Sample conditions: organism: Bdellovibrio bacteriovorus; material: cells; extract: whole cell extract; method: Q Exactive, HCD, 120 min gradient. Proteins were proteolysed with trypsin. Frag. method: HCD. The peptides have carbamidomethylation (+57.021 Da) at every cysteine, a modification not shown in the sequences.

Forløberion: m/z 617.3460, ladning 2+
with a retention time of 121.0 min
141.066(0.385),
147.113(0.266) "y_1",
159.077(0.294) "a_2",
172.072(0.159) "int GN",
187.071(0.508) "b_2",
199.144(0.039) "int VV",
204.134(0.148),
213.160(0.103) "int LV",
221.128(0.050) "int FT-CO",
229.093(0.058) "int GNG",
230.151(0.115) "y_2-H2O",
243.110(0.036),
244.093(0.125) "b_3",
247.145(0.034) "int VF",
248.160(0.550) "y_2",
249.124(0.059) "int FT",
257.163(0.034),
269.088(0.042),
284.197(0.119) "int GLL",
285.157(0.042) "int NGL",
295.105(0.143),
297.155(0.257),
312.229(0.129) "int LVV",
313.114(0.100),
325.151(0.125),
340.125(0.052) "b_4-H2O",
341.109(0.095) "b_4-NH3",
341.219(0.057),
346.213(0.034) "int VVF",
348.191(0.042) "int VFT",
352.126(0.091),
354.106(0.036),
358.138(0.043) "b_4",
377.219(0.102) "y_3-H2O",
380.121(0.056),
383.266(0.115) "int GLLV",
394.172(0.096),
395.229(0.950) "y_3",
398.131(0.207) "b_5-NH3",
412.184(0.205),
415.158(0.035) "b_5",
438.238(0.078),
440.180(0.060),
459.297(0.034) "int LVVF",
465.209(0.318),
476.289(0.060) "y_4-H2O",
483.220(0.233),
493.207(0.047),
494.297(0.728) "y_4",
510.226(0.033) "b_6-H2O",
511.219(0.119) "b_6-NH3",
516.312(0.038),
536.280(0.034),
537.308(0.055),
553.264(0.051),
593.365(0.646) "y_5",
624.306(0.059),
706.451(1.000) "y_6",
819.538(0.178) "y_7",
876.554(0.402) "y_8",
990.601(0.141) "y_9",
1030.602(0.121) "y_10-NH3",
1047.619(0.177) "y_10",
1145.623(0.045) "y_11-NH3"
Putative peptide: ADGNGLLVVFTK
Confidence: very high, 99%
Alternative assignments: nothing close
PTMs: none
Chemical formula: C56H92N14O17
Calculated monoisotopic mass: 1232.6765 Da
Precursor mass error: +0.8 ppm
From protein: Uncharacterized protein (B9G79_02020, A0A1Z3N4M5)
Protein positions: 46-57
Observed mass: 1232.677 Da
Residues the ladder does not order: A1-D2